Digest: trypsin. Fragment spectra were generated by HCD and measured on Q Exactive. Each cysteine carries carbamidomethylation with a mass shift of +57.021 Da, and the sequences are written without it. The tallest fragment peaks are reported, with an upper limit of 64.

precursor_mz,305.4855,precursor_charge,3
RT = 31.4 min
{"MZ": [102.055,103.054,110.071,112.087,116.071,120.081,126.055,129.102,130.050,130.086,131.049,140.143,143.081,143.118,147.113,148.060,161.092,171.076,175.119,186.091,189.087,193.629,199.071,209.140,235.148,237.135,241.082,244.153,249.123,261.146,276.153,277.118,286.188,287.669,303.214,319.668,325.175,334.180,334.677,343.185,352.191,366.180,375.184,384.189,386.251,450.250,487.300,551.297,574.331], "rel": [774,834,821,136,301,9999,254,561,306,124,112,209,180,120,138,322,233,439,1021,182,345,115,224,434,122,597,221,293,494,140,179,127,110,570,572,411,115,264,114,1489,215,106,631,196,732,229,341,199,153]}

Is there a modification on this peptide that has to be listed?
Yes: oxidation on M5.

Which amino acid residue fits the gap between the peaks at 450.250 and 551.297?
Measured gap 101.047 versus residue mass 101.048: a match to threonine (T).

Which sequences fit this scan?
FESTM(ox)KR
ID confidence: 99%
Other contenders: none

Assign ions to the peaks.
120.081 → F immonium
175.119 → y1
102.055 → E immonium
386.251 → y3-CH4SO
375.184 → y6-H2O 2+
303.214 → y2
287.669 → y5-CH4SO 2+
249.123 → a2
171.076 → int. ST-H2O
319.668 → y5 2+
189.087 → int. ST
487.300 → y4-CH4SO
244.153 → y4-CH4SO 2+
161.092 → int. ST-CO
450.250 → y3
352.191 → y6-CH4SO 2+
551.297 → y4
384.189 → y6 2+
276.153 → y4 2+
574.331 → y5-CH4SO
112.087 → R-NH3 immonium
277.118 → b2
286.188 → y2-NH3

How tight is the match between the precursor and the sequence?
With a calculated m/z of 305.4849, the error comes to +2.1 ppm.

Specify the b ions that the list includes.
b2.

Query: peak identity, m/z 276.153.
mz=276.153; ion=y4 2+; description=the last 4 residues (TMKR), charge 2+